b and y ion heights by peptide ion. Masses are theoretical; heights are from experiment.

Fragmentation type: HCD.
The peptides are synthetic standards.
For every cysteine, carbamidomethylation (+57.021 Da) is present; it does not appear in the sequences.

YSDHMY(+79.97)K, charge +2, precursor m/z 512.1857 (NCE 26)
147.113 11 y1
251.103 16 b2
329.625 15 y4(2+)
366.130 8 b3
387.138 35 y5(2+)
390.142 15 y2
430.654 67 y6(2+)
503.188 100 b4
521.183 27 y3
634.229 6 b5
658.242 30 y4
773.269 36 y5
860.301 42 y6
877.259 14 b6

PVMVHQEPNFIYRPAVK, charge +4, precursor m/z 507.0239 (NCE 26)
147.113 31 y1
197.128 32 b2
246.181 4 y2
282.652 14 b5(2+)
328.169 8 b3
346.681 27 b6(2+)
367.221 1 y6(2+)
402.233 14 y10(3+)
411.202 43 b7(2+)
414.271 5 y4
423.763 3 y7(2+)
427.237 10 b4
459.729 3 b8(2+)
487.933 6 y12(3+)
497.298 6 y8(2+)
516.750 22 b9(2+)
533.619 25 y13(3+)
537.942 4 b13(3+)
554.319 2 y9(2+)
564.296 17 b5
566.642 17 y14(3+)
570.372 2 y5
590.284 14 b10(2+)
593.971 20 b15(3+)
602.846 80 y10(2+)
610.322 100 y15(3+)
626.994 16 b16(3+)
643.345 75 y16(3+)
646.826 19 b11(2+)
667.367 22 y11(2+)
731.396 20 y12(2+)
733.436 28 y6
799.926 9 y13(2+)
821.397 8 b7
846.520 10 y7
849.460 3 y14(2+)
890.454 15 b15(2+)
993.588 5 y8
1032.493 3 b9

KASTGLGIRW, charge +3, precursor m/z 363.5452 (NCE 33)
200.139 5 b2
205.097 2 y1
237.645 2 y3(2+)
287.171 2 b3
361.198 30 y2
388.219 2 b4
445.241 33 b5
474.282 12 y3
531.304 100 y4
558.325 1 b6
615.346 1 b7
644.388 4 y5
701.409 1 y6

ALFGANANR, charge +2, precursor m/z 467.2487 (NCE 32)
175.119 6 y1
185.128 23 b2
289.162 4 y2
360.199 8 y3
375.188 7 y7(2+)
474.242 19 y4
545.279 24 y5
602.300 100 y6
749.369 89 y7

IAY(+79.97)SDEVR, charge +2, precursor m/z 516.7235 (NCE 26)
175.119 10 y1
185.128 35 b2
274.187 11 y2
403.230 7 y3
428.158 13 b3
460.181 64 y7(2+)
515.190 2 b4
518.257 7 y4
605.289 29 y5
630.217 3 b5
759.260 3 b6
848.319 100 y6
858.328 1 b7
919.356 95 y7

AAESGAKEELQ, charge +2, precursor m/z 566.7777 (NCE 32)
143.081 80 b2
147.076 25 y1
260.160 5 y2
272.124 25 b3
359.156 8 b4
372.680 1 b8(2+)
416.178 6 b5
437.201 8 b9(2+)
487.215 13 b6
493.743 1 b10(2+)
615.310 6 b7
646.341 8 y5
717.378 6 y6
744.352 17 b8
774.399 16 y7
861.431 29 y8
873.395 100 b9
986.479 60 b10
990.474 12 y9

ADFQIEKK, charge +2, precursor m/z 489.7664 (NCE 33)
147.113 66 y1
187.071 47 b2
275.208 91 y2
323.200 4 y5(2+)
334.140 18 b3
396.734 88 y6(2+)
404.250 43 y3
454.248 45 y7(2+)
462.198 21 b4
517.334 100 y4
575.282 7 b5
645.393 60 y5
704.325 2 b6
792.461 73 y6
907.488 27 y7

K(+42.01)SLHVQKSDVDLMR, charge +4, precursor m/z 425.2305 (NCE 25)
175.119 14 y1
210.125 5 y3(2+)
254.648 17 b4(2+)
258.145 5 b2
267.639 4 y4(2+)
304.182 2 b5(2+)
306.159 57 y2
317.173 4 y5(2+)
355.861 42 b9(3+)
368.211 1 b6(2+)
371.229 5 b3
388.884 17 b10(3+)
397.545 8 y10(3+)
419.243 80 y3
427.226 48 b11(3+)
432.259 1 b7(2+)
443.231 33 y11(3+)
464.921 3 b12(3+)
475.775 9 b8(2+)
480.926 17 y12(3+)
482.250 7 y8(2+)
508.288 22 b4
509.936 76 y13(3+)
533.288 47 b9(2+)
534.270 100 y4
546.279 8 y9(2+)
582.822 11 b10(2+)
595.814 20 y10(2+)
607.356 6 b5
633.339 17 y5
640.336 37 b11(2+)
664.343 13 y11(2+)
696.878 2 b12(2+)
735.415 10 b6
748.366 2 y6
835.398 8 y7
963.493 2 y8

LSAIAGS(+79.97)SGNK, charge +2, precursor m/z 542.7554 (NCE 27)
147.113 6 y1
201.123 21 b2
261.156 2 y2
272.160 28 b3
318.177 5 y3
350.637 1 y7(2+)
385.245 11 b4
407.179 5 y8(2+)
442.697 2 y9(2+)
456.282 5 b5
486.213 2 y10(2+)
572.208 2 y5
629.229 47 y6
700.266 100 y7
813.350 27 y8
884.387 34 y9
971.419 24 y10

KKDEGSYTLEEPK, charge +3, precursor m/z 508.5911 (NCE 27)
129.102 8 b2(2+)
147.113 4 y1
244.166 58 y2
257.197 2 b2
279.648 1 b5(2+)
308.171 17 y5(2+)
323.164 7 b6(2+)
358.695 22 y6(2+)
372.224 3 b3
404.695 21 b7(2+)
440.227 12 y7(2+)
455.219 22 b8(2+)
501.267 4 b4
502.251 84 y4
511.761 12 b9(2+)
512.253 6 y9(2+)
558.288 7 b5
576.283 8 b10(2+)
576.775 4 y10(2+)
615.335 98 y5
640.804 16 b11(2+)
645.320 26 b6
689.330 6 b12(2+)
698.336 8 y12(2+)
716.383 100 y6
808.384 22 b7
879.446 13 y7
909.431 13 b8
966.478 2 y8
1022.515 1 b9
1023.499 1 y9